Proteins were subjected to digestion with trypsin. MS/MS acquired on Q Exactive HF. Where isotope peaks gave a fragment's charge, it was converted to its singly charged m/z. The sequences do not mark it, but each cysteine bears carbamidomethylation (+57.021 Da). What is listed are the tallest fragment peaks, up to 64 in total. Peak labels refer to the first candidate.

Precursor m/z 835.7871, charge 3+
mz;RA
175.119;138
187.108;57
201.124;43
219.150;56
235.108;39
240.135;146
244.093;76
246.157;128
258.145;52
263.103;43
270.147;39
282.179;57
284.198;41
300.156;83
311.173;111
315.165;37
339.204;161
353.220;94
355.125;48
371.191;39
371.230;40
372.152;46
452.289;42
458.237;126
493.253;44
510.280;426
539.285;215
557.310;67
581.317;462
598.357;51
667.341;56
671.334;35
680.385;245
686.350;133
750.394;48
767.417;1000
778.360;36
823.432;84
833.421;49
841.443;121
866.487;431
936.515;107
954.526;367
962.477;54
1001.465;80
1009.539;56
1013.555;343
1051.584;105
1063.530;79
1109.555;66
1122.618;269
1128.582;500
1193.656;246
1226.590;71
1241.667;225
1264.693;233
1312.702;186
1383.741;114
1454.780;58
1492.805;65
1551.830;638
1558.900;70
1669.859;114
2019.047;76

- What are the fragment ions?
  y1 +R at 175.119 | y4 +PTH at 510.280 | y5 +A at 581.317 | y6 +V at 680.385 | y7 +S at 767.417 | y8 +V at 866.487 | y9 +F at 1013.555 | y10 +D at 1128.582 | y11 +L at 1241.667 | y12 +A at 1312.702 | y13 +A at 1383.741 | y14 +A at 1454.780 | y15 +P at 1551.830 | b3 +LGL at 284.198 | b4 +S at 371.230 | b6 +VQ at 598.357 | b9 +GGE at 841.443 | b10 +L at 954.526 | b11 +P at 1051.584 | b12 +A at 1122.618 | b13 +A at 1193.656 | b14 +A at 1264.693 | b16 +LD at 1492.805 | y4-17 at 493.253 | y7-17 at 750.394 | y20-17 at 2019.047 | b4-18 at 353.220 | b5-18 at 452.289 | b9-18 at 823.432 | b10-18 at 936.515 | int(SV) at 187.108 | int(LS) at 201.124 | int(DF-28) at 235.108 | int(PAA) at 240.135 | int(GGE) at 244.093 | int(GLS) at 258.145 | int(DF) at 263.103 | int(APT) at 270.147 | int(LPA) at 282.179 | int(GEL) at 300.156 | int(PAAA) at 311.173 | int(SVQ) at 315.165 | int(AALD) at 371.191 | int(QGGE) at 372.152 | int(PAAALD) at 539.285

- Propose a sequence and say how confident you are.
  LGLSVQGGELPAAALDFVSVAPTHR (confidence 0.99)

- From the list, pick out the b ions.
  b3, b4, b6, b9, b10, b11, b12, b13, b14 and b16.

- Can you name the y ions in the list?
  y1, y4, y5, y6, y7, y8, y9, y10, y11, y12, y13, y14 and y15.

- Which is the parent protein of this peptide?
  Enhanced intracellular survival protein (eis1, A0ABY3YVV7), residues 63 to 87.

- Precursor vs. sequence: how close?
  Referenced to the computed m/z of 835.7869, the error is +0.3 ppm.